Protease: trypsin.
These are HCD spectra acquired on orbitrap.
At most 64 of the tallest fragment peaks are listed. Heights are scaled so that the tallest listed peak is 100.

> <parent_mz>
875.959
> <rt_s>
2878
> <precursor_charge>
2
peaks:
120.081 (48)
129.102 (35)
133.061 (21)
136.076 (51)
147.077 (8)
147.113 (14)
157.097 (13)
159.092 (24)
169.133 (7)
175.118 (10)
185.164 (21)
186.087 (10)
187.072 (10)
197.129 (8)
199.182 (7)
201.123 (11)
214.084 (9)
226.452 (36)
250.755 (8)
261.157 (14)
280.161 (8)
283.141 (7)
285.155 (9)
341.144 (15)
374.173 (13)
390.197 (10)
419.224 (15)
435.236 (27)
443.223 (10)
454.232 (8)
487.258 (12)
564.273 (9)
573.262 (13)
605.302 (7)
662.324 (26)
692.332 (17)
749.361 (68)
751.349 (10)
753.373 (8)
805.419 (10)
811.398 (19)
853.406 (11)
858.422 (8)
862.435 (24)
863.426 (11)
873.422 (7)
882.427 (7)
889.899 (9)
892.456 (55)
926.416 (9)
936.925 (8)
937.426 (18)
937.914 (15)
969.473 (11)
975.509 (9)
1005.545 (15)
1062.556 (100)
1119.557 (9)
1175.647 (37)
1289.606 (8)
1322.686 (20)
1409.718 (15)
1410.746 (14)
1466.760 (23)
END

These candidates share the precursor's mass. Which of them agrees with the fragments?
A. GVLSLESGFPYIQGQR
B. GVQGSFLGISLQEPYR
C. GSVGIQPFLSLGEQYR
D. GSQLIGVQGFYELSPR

Option B. How many b and y ions does each candidate match? 2 for A, 14 for B, 1 for C and 1 for D.

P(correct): 99%
Labelled peaks: 1062.556 [y9]; 892.456 [y7]; 136.076 [immonium Y]; 120.081 [immonium F]; 1175.647 [y10]; 129.102 [a2]; 435.236 [y3]; 1466.760 [y13]; 1322.686 [y11]; 692.332 [y5]; 1409.718 [y12]; 1005.545 [y8]; 261.157 [int(FL)]; 157.097 [b2]; 201.123 [int(IS)]; 805.419 [y6]; 175.118 [y1]; 186.087 [int(QG)]; 285.155 [b3]; 564.273 [y4]